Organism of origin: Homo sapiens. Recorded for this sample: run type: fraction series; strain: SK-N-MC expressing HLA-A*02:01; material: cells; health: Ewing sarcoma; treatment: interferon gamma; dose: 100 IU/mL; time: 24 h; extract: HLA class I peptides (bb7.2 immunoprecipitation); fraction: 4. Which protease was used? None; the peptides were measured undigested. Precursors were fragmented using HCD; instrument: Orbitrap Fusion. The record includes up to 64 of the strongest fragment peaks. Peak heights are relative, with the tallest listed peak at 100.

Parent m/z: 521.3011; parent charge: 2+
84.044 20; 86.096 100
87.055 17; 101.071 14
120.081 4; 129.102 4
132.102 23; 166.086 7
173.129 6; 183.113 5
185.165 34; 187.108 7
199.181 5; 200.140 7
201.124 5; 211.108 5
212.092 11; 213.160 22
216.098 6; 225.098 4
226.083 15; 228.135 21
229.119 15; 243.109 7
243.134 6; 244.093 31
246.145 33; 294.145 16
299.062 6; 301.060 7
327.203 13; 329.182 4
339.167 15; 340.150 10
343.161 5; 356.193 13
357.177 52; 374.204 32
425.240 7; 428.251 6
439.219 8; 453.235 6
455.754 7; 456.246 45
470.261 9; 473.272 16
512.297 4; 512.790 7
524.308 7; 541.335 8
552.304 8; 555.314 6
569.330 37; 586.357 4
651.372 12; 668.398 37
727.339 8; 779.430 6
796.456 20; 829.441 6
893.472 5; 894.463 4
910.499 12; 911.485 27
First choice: VLNELVQNL - 99%
Chemical formula: C46H80N12O15
Bond coverage: 7 of 8
Species: Homo sapiens
Residues the ladder does not order: V1-L2
Peak assignments: [(132.10, "y1"), (246.15, "y2"), (374.20, "y3"), (473.27, "y4"), (586.36, "y5"), (829.44, "y7"), (213.16, "b2"), (327.20, "b3"), (456.25, "b4"), (569.33, "b5"), (668.40, "b6"), (796.46, "b7"), (910.50, "b8"), (228.14, "y2-H2O"), (229.12, "y2-NH3"), (356.19, "y3-H2O"), (357.18, "y3-NH3"), (439.22, "b4-NH3"), (552.30, "b5-NH3"), (651.37, "b6-NH3"), (779.43, "b7-NH3"), (893.47, "b8-NH3"), (185.17, "a2"), (428.25, "a4"), (541.34, "a5"), (512.30, "parent-H2O 2+"), (512.79, "parent-NH3 2+"), (216.10, "internal-NE-CO"), (226.08, "internal-NE-H2O"), (243.11, "internal-QN"), (243.13, "internal-EL"), (244.09, "internal-NE"), (470.26, "internal-LNEL"), (84.04, "imm. E-H2O"), (86.10, "imm. L/I"), (87.06, "imm. N"), (101.07, "imm. Q")]